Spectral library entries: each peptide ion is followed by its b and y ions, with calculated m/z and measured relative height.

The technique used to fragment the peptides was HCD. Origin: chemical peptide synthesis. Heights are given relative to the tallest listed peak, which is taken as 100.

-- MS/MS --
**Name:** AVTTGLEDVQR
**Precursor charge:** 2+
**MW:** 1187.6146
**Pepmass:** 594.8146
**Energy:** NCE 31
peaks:
171.113 / 54 [b2]
175.119 / 14 [y1]
272.160 / 19 [b3]
303.178 / 8 [y2]
373.208 / 5 [b4]
380.203 / 4 [y6^2]
402.246 / 22 [y3]
430.230 / 3 [b5]
459.238 / 10 [y8^2]
509.762 / 9 [y9^2]
517.273 / 25 [y4]
559.296 / 3 [y10^2]
646.315 / 53 [y5]
672.356 / 3 [b7]
759.400 / 25 [y6]
816.421 / 100 [y7]
917.469 / 56 [y8]
1018.516 / 60 [y9]

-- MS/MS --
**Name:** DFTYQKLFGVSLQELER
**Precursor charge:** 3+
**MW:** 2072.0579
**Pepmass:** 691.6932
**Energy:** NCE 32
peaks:
175.119 / 43 [y1]
263.103 / 34 [b2]
304.162 / 17 [y2]
337.677 / 5 [y5^2]
364.150 / 22 [b3]
394.219 / 4 [y6^2]
417.246 / 22 [y3]
437.735 / 2 [y7^2]
527.214 / 2 [b4]
546.288 / 54 [y4]
550.774 / 2 [b9^2]
589.314 / 1 [y10^2]
643.824 / 2 [b11^2]
655.272 / 5 [b5]
674.347 / 100 [y5]
709.904 / 13 [y12^2]
773.933 / 5 [y13^2]
783.367 / 4 [b6]
787.431 / 39 [y6]
855.465 / 11 [y14^2]
874.463 / 99 [y7]
896.451 / 16 [b7]
905.989 / 18 [y15^2]
973.531 / 9 [y8]
1030.553 / 34 [y9]
1100.541 / 15 [b9]
1177.621 / 24 [y10]
1199.609 / 4 [b10]
1286.642 / 2 [b11]
1290.705 / 11 [y11]
1418.800 / 1 [y12]

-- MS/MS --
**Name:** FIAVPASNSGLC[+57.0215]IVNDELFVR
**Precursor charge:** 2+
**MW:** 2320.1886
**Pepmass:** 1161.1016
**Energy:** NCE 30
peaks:
175.119 / 5 [y1]
261.160 / 52 [b2]
332.197 / 100 [b3]
421.256 / 8 [y3]
431.265 / 6 [b4]
534.340 / 5 [y4]
663.382 / 9 [y5]
892.452 / 13 [y7]
945.973 / 50 [y17^2]
991.521 / 16 [y8]
1104.605 / 9 [y9]
1264.635 / 12 [y10]
1434.741 / 12 [y12]
1521.773 / 12 [y13]
1635.816 / 6 [y14]
1890.938 / 33 [y17]

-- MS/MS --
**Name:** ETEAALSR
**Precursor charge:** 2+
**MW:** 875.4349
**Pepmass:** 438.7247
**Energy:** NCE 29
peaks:
175.119 / 40 [y1]
231.098 / 12 [b2]
262.151 / 50 [y2]
375.235 / 65 [y3]
446.272 / 100 [y4]
517.309 / 83 [y5]
646.352 / 64 [y6]
747.400 / 7 [y7]

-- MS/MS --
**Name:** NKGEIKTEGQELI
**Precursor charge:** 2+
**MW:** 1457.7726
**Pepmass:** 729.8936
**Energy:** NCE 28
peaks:
132.102 / 12 [y1]
243.145 / 16 [b2]
245.186 / 15 [y2]
429.209 / 18 [b4]
542.293 / 24 [b5]
607.804 / 66 [b11^2]
664.346 / 100 [b12^2]
670.388 / 9 [b6]
771.436 / 12 [b7]
917.494 / 13 [y8]
1030.578 / 19 [y9]
1085.559 / 21 [b10]
1214.601 / 21 [b11]
1216.642 / 39 [y11]

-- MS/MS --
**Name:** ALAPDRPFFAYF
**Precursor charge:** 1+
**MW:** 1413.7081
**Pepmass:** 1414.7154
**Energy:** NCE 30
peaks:
185.128 / 5 [b2]
624.346 / 38 [b6]
791.376 / 11 [y6]
947.477 / 100 [y7]
1159.557 / 10 [y9]
1249.636 / 16 [b11]

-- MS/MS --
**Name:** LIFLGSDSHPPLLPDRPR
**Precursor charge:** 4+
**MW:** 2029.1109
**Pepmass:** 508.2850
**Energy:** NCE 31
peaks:
175.119 / 7 [y1]
214.640 / 4 [y3^2]
227.175 / 35 [b2]
320.680 / 4 [y5^2]
354.214 / 4 [y9^3]
374.244 / 10 [b3]
428.273 / 6 [y3]
428.911 / 5 [y11^3]
467.253 / 3 [y12^3]
482.290 / 8 [y8^2]
496.264 / 11 [y13^3]
515.271 / 82 [y14^3]
530.817 / 70 [y9^2]
552.965 / 47 [y15^3]
599.346 / 10 [y10^2]
601.988 / 69 [y16^3]
619.340 / 4 [b17^3]
640.353 / 8 [y5]
642.862 / 14 [y11^2]
700.376 / 8 [y12^2]
743.892 / 7 [y13^2]
772.402 / 100 [y14^2]
828.944 / 19 [y15^2]

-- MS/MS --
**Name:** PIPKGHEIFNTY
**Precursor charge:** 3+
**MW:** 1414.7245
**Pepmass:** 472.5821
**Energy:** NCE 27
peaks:
182.081 / 100 [y1]
211.144 / 39 [b2]
283.129 / 18 [y2]
380.211 / 3 [b7^2]
436.753 / 9 [b8^2]
510.287 / 9 [b9^2]
567.309 / 23 [b10^2]
603.301 / 4 [y10^2]
617.833 / 11 [b11^2]
872.499 / 5 [b8]

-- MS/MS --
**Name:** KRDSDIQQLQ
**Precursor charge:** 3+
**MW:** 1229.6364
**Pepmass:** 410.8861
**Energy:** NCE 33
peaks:
147.076 / 100 [y1]
244.135 / 1 [b4^2]
260.160 / 10 [y2]
285.203 / 1 [b2]
301.648 / 17 [b5^2]
358.190 / 27 [b6^2]
422.220 / 44 [b7^2]
486.249 / 23 [b8^2]
487.262 / 4 [b4]
542.791 / 4 [b9^2]
551.778 / 1 [y9^2]
602.289 / 33 [b5]
715.373 / 25 [b6]
843.432 / 26 [b7]
971.490 / 9 [b8]

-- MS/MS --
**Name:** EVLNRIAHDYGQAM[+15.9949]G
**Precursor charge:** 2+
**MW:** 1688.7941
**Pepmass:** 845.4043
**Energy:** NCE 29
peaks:
223.075 / 26 [y2]
294.112 / 36 [y3]
479.192 / 14 [y5]
524.780 / 26 [b9^2]
606.312 / 16 [b10^2]
634.823 / 19 [b11^2]
642.255 / 17 [y6]
698.852 / 100 [b12^2]
725.430 / 12 [b6]
734.371 / 69 [b13^2]
796.468 / 53 [b7]
807.888 / 39 [b14^2]
894.341 / 25 [y8]
933.526 / 48 [b8]
1048.553 / 40 [b9]
1211.617 / 27 [b10]
1396.697 / 16 [b12]

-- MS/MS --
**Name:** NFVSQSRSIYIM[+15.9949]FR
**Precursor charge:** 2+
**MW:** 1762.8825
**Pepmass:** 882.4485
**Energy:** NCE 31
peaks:
175.119 / 79 [y1]
262.119 / 100 [b2]
322.187 / 24 [y2]
361.187 / 65 [b3]
448.219 / 9 [b4]
469.223 / 8 [y3]
510.267 / 6 [b9^2]
582.307 / 9 [y4]
591.799 / 5 [b10^2]
702.359 / 8 [y11^2]
745.370 / 14 [y5]
819.411 / 69 [b7]
858.454 / 5 [y6]
906.443 / 11 [b8]
945.486 / 17 [y7]
1019.527 / 22 [b9]
1182.590 / 35 [b10]
1295.674 / 38 [b11]
1442.710 / 10 [b12]
1589.778 / 5 [b13]

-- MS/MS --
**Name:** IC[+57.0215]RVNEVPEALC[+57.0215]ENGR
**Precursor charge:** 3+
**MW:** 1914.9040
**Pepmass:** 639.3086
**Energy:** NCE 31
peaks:
175.119 / 4 [y1]
232.140 / 2 [y2]
274.122 / 2 [b2]
318.132 / 3 [y5^2]
322.171 / 4 [b5^2]
346.183 / 10 [y3]
374.674 / 2 [y6^2]
386.692 / 23 [b6^2]
430.223 / 3 [b3]
436.226 / 5 [b7^2]
475.226 / 12 [y4]
484.753 / 1 [b8^2]
523.240 / 43 [y9^2]
529.292 / 3 [b4]
549.274 / 2 [b9^2]
572.774 / 1 [y10^2]
584.793 / 2 [b10^2]
635.257 / 45 [y5]
643.334 / 8 [b5]
748.341 / 27 [y6]
772.377 / 100 [b6]
819.378 / 46 [y7]
821.902 / 1 [y14^2]
871.445 / 62 [b7]
901.917 / 2 [y15^2]
948.420 / 23 [y8]
1045.473 / 91 [y9]
1097.541 / 5 [b9]
1168.578 / 5 [b10]
1281.662 / 1 [b11]
1387.627 / 1 [y12]

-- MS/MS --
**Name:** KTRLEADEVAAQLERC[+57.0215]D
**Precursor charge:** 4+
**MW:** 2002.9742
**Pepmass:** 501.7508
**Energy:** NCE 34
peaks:
134.045 / 23 [y1]
294.075 / 11 [y2]
346.655 / 6 [y5^2]
350.211 / 4 [b6^2]
386.251 / 2 [b3]
407.725 / 24 [b7^2]
410.685 / 1 [y6^2]
450.177 / 28 [y3]
472.246 / 96 [b8^2]
499.335 / 1 [b4]
521.780 / 93 [b9^2]
557.299 / 67 [b10^2]
579.219 / 83 [y4]
592.817 / 19 [b11^2]
628.378 / 4 [b5]
656.846 / 5 [b12^2]
692.303 / 100 [y5]
699.415 / 7 [b6]
814.442 / 9 [b7]
820.362 / 23 [y6]
891.399 / 10 [y7]
943.484 / 25 [b8]
962.436 / 2 [y8]
1042.553 / 6 [b9]
1113.590 / 3 [b10]
1184.627 / 2 [b11]

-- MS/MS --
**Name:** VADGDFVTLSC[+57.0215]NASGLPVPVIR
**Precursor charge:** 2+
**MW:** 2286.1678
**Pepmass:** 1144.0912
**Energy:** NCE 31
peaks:
171.113 / 6 [b2]
175.119 / 23 [y1]
288.203 / 13 [y2]
458.188 / 18 [b5]
484.324 / 91 [y4]
605.257 / 36 [b6]
680.445 / 100 [y6]
704.325 / 11 [b7]
850.551 / 23 [y8]
937.583 / 27 [y9]
1008.620 / 26 [y10]
1122.663 / 28 [y11]
1369.726 / 22 [y13]
1583.857 / 16 [y15]
1682.926 / 13 [y16]